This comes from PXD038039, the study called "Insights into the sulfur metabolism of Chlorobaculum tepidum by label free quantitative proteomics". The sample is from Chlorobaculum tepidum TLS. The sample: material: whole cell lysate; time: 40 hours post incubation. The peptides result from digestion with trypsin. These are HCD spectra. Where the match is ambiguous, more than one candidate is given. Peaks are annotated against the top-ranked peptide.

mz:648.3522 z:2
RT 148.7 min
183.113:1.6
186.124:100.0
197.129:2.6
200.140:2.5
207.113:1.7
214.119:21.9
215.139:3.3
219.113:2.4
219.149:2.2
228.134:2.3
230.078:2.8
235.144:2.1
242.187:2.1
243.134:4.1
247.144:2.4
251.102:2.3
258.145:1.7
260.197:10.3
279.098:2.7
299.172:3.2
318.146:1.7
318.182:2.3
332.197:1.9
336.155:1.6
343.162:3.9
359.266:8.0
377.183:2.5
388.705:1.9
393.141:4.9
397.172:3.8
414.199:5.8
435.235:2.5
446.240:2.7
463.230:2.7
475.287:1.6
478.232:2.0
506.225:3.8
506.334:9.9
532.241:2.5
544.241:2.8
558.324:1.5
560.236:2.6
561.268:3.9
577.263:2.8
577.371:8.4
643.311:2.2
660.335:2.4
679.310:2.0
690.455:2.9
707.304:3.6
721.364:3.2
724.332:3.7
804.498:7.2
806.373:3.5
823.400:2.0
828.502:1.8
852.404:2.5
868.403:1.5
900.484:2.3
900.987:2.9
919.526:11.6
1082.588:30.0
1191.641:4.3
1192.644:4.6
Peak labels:
260.197 y2+ +LK
359.266 y3+ +V
506.334 y4+ +F
577.371 y5+ +A
690.455 y6+ +L
804.498 y7+ +N
919.526 y8+ +D
1082.588 y9+ +Y
214.119 b2+ +NV
377.183 b3+ +Y
242.187 y2-H2O+
186.124 a2+
200.140 int NL-CO
219.113 int AF
219.149 int FV-CO
228.134 int NL
230.078 int DN
247.144 int FV
251.102 int YD-CO
279.098 int YD
299.172 int NLA
318.182 int AFV
332.197 int LAF
343.162 int DNL
393.141 int YDN
414.199 int DNLA
446.240 int NLAF
506.225 int YDNL
Peptide: NVYDNLAFVLK - 99%
Modified residues: none | Calculated monoisotopic mass: 1294.6921 Da | Mass error: -1.8 ppm | Explained intensity: 74% | Observed mass: 1294.690 Da | Order not shown by the fragments: N1-V2, L10-K11